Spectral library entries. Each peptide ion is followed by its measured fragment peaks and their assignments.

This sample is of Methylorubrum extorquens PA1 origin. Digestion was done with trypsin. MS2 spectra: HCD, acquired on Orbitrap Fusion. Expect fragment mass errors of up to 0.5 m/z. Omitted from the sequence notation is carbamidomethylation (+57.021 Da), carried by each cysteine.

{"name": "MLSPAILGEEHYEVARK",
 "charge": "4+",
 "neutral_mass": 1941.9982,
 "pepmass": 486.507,
 "ions": [[129.2, 8, "y1-H2O"], [147.3, 7, "y1"], [157.0, 13], [169.1, 11], [172.2, 23], [185.1, 14], [200.2, 11], [201.2, 10], [217.0, 16, "a2"], [256.1, 20], [315.2, 7], [341.2, 9], [358.2, 7], [369.3, 7], [388.2, 12], [408.0, 7], [427.2, 7], [444.5, 13, "y11³⁺"], [452.0, 24, "y7²⁺"], [452.9, 12], [472.2, 12], [473.4, 10], [474.3, 7], [482.2, 8], [498.9, 9], [500.2, 21, "b5"], [501.2, 9, "b5 13C"], [507.2, 10], [507.9, 13], [515.8, 16], [516.8, 7], [529.9, 14], [531.3, 12], [536.8, 9], [538.1, 9], [545.6, 23], [578.3, 7], [585.5, 7], [595.3, 7, "b6-H2O"], [596.3, 11], [600.5, 7, "y10-H2O²⁺"], [601.6, 11], [602.4, 16, "y5"], [607.5, 17], [609.3, 72, "y10²⁺"], [609.9, 100], [613.4, 13, "b6"], [614.3, 7, "b6 13C"], [615.3, 13], [616.3, 10], [620.3, 12], [637.4, 13], [644.6, 10], [657.0, 11], [661.0, 7], [666.1, 69, "y11²⁺"], [667.0, 11], [710.5, 10], [722.8, 13, "y12²⁺"], [758.4, 10], [765.4, 13, "y6"], [766.4, 11], [773.6, 26], [844.5, 10]]}
Reliability: 0.99

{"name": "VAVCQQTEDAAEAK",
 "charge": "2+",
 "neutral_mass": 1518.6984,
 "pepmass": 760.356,
 "ions": [[117.3, 16], [133.2, 23], [143.2, 17, "a2"], [171.1, 89, "b2"], [175.2, 26], [218.2, 65, "y2"], [225.1, 36], [243.0, 21], [260.1, 43], [270.2, 30, "b3"], [272.0, 16], [289.0, 46], [329.2, 37, "y3-H2O"], [331.2, 29], [347.2, 35, "y3"], [386.1, 15], [388.1, 19], [400.2, 15, "y4-H2O"], [417.0, 15], [418.2, 33, "y4"], [430.2, 16, "b4"], [457.2, 14], [462.2, 19], [489.3, 26, "y5"], [500.2, 15], [518.2, 16], [537.3, 21], [543.4, 18], [558.3, 25, "b5"], [564.2, 15], [567.4, 14], [575.2, 15], [586.4, 90], [587.4, 15], [596.3, 15], [599.1, 22], [604.3, 45, "y6"], [608.2, 38], [617.2, 89], [626.0, 93, "y11²⁺"], [675.4, 33, "y12²⁺"], [687.4, 16], [710.8, 24, "y13²⁺"], [717.6, 41], [733.4, 42, "y7"], [734.4, 16, "y7 13C"], [738.9, 16], [742.5, 19], [743.4, 25], [745.6, 21], [751.8, 42], [834.4, 100, "y8"], [835.5, 25, "y8 13C"], [944.5, 23, "y9-H2O"], [945.5, 29, "y9-NH3"], [946.5, 15, "y9-NH3 13C"], [962.5, 68, "y9"], [1072.6, 15, "y10-H2O"], [1073.5, 62], [1074.6, 17], [1090.6, 58, "y10"], [1233.5, 14, "y11-NH3"], [1250.6, 45, "y11"], [1251.6, 19, "y11 13C"]]}
Reliability: 0.99